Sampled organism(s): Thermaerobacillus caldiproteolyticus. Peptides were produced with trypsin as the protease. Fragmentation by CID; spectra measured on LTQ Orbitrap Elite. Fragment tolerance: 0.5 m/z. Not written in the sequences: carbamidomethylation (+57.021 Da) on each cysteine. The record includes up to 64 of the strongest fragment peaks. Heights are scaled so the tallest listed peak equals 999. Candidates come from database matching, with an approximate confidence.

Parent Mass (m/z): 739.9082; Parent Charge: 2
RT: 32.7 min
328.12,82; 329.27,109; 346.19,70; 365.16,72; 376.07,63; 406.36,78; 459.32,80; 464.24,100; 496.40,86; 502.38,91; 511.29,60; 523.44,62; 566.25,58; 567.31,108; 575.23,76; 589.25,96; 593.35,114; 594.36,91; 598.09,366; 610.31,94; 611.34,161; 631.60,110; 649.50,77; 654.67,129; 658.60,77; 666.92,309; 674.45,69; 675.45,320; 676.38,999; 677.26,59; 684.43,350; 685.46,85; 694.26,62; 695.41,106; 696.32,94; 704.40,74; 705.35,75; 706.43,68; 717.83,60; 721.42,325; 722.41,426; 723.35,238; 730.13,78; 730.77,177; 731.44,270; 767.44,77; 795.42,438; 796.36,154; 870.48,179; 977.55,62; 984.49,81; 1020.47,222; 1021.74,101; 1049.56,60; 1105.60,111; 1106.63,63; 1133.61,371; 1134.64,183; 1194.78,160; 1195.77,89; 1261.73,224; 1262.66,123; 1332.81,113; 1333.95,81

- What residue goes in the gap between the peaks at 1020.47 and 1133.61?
  Difference 113.14, in line with leucine or isoleucine (L/I) (residue mass 113.08).

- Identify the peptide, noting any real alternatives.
  GNLPQREPQIQAK, probability 0.99

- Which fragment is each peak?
  329.27: y3-NH3+
346.19: y3+
365.16: b4-NH3+
459.32: y4+
567.31: b10++
598.09: y10++
631.60: b11++
649.50: b6-NH3+
654.67: y11++
666.92: b12++
684.43: y6+
685.46: y6+ M+1
730.77: p-H2O++
767.44: a7+
795.42: b7+
796.36: b7+ M+1
1020.47: b9+
1105.60: a10+
1133.61: b10+
1134.64: b10+ M+1
1194.78: y10+
1195.77: y10+ M+1
1261.73: b11+
1262.66: b11+ M+1
1332.81: b12+
1333.95: b12+ M+1

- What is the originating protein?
  Isoleucine--tRNA ligase (ileS, A0A7V9Z528), residues 18 to 30.

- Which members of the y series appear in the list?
  y3, y4, y6, y10 and y11.

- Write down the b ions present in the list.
  b7, b9, b10, b11 and b12.

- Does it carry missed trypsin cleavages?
  missed=1; after R6.